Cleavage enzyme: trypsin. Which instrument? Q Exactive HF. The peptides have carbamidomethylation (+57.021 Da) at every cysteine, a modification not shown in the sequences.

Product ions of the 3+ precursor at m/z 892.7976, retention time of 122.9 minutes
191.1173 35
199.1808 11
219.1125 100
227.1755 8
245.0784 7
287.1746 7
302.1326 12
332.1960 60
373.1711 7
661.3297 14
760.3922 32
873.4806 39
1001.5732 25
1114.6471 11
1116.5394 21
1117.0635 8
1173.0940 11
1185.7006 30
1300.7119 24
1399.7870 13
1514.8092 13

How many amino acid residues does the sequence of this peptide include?
Peptide length = 25 residues.

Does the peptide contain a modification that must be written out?
No, none to report.

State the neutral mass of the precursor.
The neutral mass is 2675.371 Da, from (m/z − 1.00728) × 3.

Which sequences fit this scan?
FAILDETDSGLDVDALKIVSEGVNR
Certainty: very high

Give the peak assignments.
ion	m/z
y6	661.3297
y7 +V	760.3922
y8 +I	873.4806
y9 +K	1001.5732
y10 +L	1114.6471
y11 +A	1185.7006
y12 +D	1300.7119
y13 +V	1399.7870
y14 +D	1514.8092
y21(2+)	1116.5394
y22(2+) +L	1173.0940
b2 +FA	219.1125
b3 +I	332.1960
a2	191.1173
internal IL-CO	199.1808
internal IL	227.1755
internal DE	245.0784
internal DSGL	373.1711

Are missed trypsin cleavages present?
1 skipped, after K17.